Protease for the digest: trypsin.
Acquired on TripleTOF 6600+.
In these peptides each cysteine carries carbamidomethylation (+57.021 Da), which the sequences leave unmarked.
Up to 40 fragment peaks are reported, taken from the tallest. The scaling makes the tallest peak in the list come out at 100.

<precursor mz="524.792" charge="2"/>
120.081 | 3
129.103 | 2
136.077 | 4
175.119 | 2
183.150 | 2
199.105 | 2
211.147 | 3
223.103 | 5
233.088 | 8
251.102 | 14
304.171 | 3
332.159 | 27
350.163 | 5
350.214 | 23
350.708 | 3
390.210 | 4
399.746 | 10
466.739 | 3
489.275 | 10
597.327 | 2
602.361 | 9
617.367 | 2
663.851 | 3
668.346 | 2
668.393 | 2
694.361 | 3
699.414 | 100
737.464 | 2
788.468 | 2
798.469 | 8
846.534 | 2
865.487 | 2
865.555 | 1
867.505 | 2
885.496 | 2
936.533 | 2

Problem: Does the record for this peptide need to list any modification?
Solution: No, nothing to report.

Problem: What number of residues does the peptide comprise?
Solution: 10 residues in total.

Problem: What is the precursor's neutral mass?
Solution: It is 1047.569 Da, since (m/z − 1.00728) × 2 gives that value.

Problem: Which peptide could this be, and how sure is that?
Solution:
1) YSVPIVASGR, near certain

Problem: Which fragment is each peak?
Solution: Y immonium = 136.08, y1 = 175.12, b2-H2O = 233.09, b2 = 251.10, b3-H2O = 332.16, y7^2 = 350.21, y4 = 390.21, y8^2 = 399.75, y5 = 489.28, y6 = 602.36, y7 = 699.41, y8 = 798.47, y9-H2O = 867.51